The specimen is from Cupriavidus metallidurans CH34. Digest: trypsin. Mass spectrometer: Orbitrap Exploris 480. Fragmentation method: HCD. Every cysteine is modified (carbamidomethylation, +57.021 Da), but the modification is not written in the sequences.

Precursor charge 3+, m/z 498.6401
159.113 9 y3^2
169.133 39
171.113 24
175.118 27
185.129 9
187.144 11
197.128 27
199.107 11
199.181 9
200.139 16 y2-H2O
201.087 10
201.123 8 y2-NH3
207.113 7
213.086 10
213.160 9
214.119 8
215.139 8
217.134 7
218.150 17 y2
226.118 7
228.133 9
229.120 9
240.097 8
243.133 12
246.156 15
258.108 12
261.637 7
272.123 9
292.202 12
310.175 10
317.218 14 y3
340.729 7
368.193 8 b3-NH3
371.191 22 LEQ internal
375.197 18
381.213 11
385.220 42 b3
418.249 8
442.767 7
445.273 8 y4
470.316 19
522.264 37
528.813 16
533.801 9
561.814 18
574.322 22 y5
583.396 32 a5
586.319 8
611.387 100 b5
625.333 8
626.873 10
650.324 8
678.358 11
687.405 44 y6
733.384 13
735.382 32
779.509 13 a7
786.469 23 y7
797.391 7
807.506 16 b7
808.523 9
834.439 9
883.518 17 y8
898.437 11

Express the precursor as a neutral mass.
1492.898 Da, from (m/z − 1.00728) × 3.

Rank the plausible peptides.
- IRDLLPVLEQVAK (very high, 99%)

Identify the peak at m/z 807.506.
What appears at m/z 807.506 is b7, namely the first 7 residues (IRDLLPV), charge 1+.

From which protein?
Chaperonin GroEL (groEL, Q1LQS4), residues 230 to 242.

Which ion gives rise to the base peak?
That peak, m/z 611.387, is b5: the first 5 residues (IRDLL), charge 1+.